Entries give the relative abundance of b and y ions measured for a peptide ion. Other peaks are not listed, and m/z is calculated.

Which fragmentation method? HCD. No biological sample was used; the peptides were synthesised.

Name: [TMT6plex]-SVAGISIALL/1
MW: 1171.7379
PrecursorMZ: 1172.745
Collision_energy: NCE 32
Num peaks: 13
245.1860 1 y2
317.2022 22 b1
416.2707 36 b2
487.3078 42 b3
516.3392 2 y5
544.3292 74 b4
629.4232 36 y6
657.4133 86 b5
744.4453 100 b6
856.5502 3 y9
857.5294 51 b7
928.5665 89 b8
1041.6505 37 b9

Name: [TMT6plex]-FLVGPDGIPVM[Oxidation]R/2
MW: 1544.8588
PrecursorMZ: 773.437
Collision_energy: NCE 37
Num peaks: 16
175.1190 30 y1
377.2386 89 b1
490.3227 100 b2
518.2755 6 y4
589.3911 74 b3
646.4125 33 b4
688.3810 19 y6
858.4922 54 b6
900.4608 4 y8
915.5137 40 b7
957.4822 10 y9
1028.5978 48 b8
1056.5507 5 y10
1125.6505 1 b9
1169.6348 4 y11
1224.7190 5 b10

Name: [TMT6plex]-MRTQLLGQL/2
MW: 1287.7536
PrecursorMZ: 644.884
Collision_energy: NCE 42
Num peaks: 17
132.1019 29 y1
260.1605 8 y2
317.1819 13 y3
361.2107 18 b1
373.7127 100 b4(2+)
430.2547 71 b5(2+)
486.7967 63 b6(2+)
515.3074 61 b7(2+)
517.3118 18 b2
579.3367 42 b8(2+)
618.3595 39 b3
746.4181 47 b4
859.5021 50 b5
928.5574 11 y8
972.5862 32 b6
1029.6077 42 b7
1157.6663 5 b8

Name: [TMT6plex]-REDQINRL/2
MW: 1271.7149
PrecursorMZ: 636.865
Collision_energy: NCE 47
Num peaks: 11
288.2030 10 y2
379.7034 33 b4(2+)
386.2713 22 b1
402.2459 22 y3
436.2454 8 b5(2+)
515.3139 21 b2
571.3174 11 b7(2+)
630.3409 100 b3
643.3886 41 y5
758.3994 30 b4
887.4581 11 y7

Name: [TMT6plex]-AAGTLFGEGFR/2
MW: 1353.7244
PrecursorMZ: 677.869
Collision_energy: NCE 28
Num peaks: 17
175.1190 54 y1
301.2073 67 b1
322.1874 5 y2
372.2444 40 b2
379.2088 100 y3
429.2659 13 b3
530.3136 21 b4
565.2729 10 y5
643.3976 32 b5
712.3413 9 y6
790.4661 25 b6
825.4254 4 y7
847.4875 7 b7
976.5301 28 b8
983.4945 6 y9
1033.5516 8 b9
1054.5316 10 y10

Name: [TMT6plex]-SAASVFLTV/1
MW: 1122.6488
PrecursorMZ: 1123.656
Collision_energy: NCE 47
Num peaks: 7
219.1339 1 y2
317.2022 76 b1
388.2393 88 b2
459.2765 100 b3
546.3085 78 b4
645.3769 6 b5
792.4453 1 b6

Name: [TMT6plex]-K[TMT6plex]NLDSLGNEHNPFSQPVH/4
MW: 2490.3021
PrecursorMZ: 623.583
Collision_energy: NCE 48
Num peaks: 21
156.0768 100 y1
255.1452 7 y2
294.2177 3 b1(2+)
351.2392 6 b2(2+)
352.1979 13 y3
407.7812 5 b3(2+)
463.2299 4 y8(2+)
465.2946 71 b4(2+)
508.8107 39 b5(2+)
522.9595 4 b10(3+)
560.9738 5 b11(3+)
565.3527 12 b6(2+)
587.4281 5 b1
593.8635 26 b7(2+)
650.8849 32 b8(2+)
715.4062 16 b9(2+)
929.5820 7 b4
1016.6141 2 b5
1186.7196 1 b7
1300.7626 2 b8
1429.8051 1 b9

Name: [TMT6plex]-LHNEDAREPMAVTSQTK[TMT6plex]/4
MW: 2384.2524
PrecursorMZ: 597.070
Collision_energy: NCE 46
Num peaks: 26
239.1653 3 y2(2+)
240.6602 9 b2(2+)
297.6817 15 b3(2+)
343.2543 49 b1
355.8595 2 b7(3+)
362.2030 7 b4(2+)
376.2757 93 y1
398.8737 14 b8(3+)
419.7165 18 b5(2+)
431.2246 19 b9(3+)
455.2350 6 b6(2+)
477.3234 100 y2
480.3132 33 b2
533.2856 24 b7(2+)
594.3561 8 b3
597.8069 29 b8(2+)
605.3820 26 y3
646.3333 28 b9(2+)
692.4140 25 y4
711.8535 58 b10(2+)
723.3987 8 b4
747.3721 30 b11(2+)
793.4617 9 y5
796.9062 3 b12(2+)
838.4257 55 b5
909.4628 8 b6

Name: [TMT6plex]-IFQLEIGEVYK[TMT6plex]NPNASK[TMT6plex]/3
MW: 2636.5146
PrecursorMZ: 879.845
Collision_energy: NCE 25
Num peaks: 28
343.2543 40 b1
376.2757 14 y1
463.3078 10 y2
490.3227 13 b2
534.3448 8 y3
608.8743 15 y7(2+)
618.3813 14 b3
648.3878 4 y4
690.4060 24 y8(2+)
731.4653 12 b4
739.9402 27 y9(2+)
745.4406 63 y5
832.9722 42 y11(2+)
859.4835 36 y6
860.5079 37 b5
889.5143 36 y12(2+)
890.0265 63 b11(2+)
947.0479 100 b12(2+)
954.0356 24 y13(2+)
973.5920 17 b6
995.5743 5 b13(2+)
1010.5776 21 y14(2+)
1052.5958 8 b14(2+)
1088.1144 15 b15(2+)
1131.6304 9 b16(2+)
1148.1411 73 y16(2+)
1159.6560 13 b8
1258.7245 9 b9

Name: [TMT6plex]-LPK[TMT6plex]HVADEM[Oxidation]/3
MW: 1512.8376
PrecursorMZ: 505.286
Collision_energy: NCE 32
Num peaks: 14
166.0532 26 y1
295.0958 5 y2
343.2543 13 b1
399.2861 31 b3(2+)
410.1228 4 y3
467.8156 100 b4(2+)
481.1599 3 y4
517.3498 47 b5(2+)
552.8683 33 b6(2+)
580.2283 1 y5
586.3026 2 y8(2+)
610.3818 70 b7(2+)
674.9031 37 b8(2+)
717.2872 2 y6

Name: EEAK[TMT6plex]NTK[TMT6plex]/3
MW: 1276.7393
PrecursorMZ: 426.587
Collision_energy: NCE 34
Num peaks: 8
259.0925 19 b2
376.2757 100 y1
474.8158 50 y4(2+)
477.3234 53 y2
510.3343 91 y5(2+)
574.8556 7 y6(2+)
591.3663 64 y3
687.3875 5 b4

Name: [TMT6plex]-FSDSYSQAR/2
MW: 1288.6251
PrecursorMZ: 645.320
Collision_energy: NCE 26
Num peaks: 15
175.1190 35 y1
246.1561 5 y2
377.2386 24 b1
461.2467 3 y4
464.2707 8 b2
579.2976 99 b3
624.3100 9 y5
666.3297 16 b4
711.3420 100 y6
826.3690 8 y7
829.3929 23 b5
913.4010 31 y8
916.4250 16 b6
1044.4835 21 b7
1115.5206 23 b8